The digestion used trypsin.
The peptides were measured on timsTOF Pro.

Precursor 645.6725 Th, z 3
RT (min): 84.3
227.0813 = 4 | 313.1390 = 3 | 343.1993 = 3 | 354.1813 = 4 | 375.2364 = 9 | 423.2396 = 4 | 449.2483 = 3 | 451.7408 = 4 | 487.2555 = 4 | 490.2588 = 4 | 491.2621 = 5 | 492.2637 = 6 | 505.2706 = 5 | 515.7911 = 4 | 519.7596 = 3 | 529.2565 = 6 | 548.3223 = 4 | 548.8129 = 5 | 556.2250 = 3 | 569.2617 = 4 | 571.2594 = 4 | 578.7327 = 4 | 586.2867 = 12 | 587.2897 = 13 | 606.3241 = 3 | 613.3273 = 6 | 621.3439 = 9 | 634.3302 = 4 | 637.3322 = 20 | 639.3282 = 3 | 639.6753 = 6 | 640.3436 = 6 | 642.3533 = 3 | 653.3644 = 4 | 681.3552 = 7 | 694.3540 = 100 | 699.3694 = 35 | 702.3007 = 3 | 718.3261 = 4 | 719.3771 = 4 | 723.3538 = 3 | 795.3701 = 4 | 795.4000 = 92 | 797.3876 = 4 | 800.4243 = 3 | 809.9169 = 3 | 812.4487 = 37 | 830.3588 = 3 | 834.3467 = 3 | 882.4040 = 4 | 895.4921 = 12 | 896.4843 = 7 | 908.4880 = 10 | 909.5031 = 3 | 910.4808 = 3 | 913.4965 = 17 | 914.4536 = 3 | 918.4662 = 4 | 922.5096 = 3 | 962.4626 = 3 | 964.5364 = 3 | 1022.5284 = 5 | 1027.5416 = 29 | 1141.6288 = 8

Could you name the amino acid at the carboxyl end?
Arginine, i.e. R.

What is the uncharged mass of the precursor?
Computed: 1933.996 Da. Method: (m/z − 1.00728) × 3.

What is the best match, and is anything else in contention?
KDVQDLLTNITGFDLSR
P(correct): 0.90

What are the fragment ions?
b3 343.1993
y3 375.2364
y4 490.2588
b9-H2O++ 505.2706
b5-NH3 569.2617
b5 586.2867
b11++ 621.3439
y5 637.3322
parent-H2O+++ 639.6753
b6-H2O 681.3552
y6 694.3540
b6 699.3694
y7 795.4000
b7 812.4487
b8-H2O 895.4921
b8-NH3 896.4843
y8 908.4880
b8 913.4965
y9 1022.5284
b9 1027.5416

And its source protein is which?
Mitochondrial ribosomal protein s22 (B2ZF76), residues 40 to 56; number of other genes with the same peptide: 5.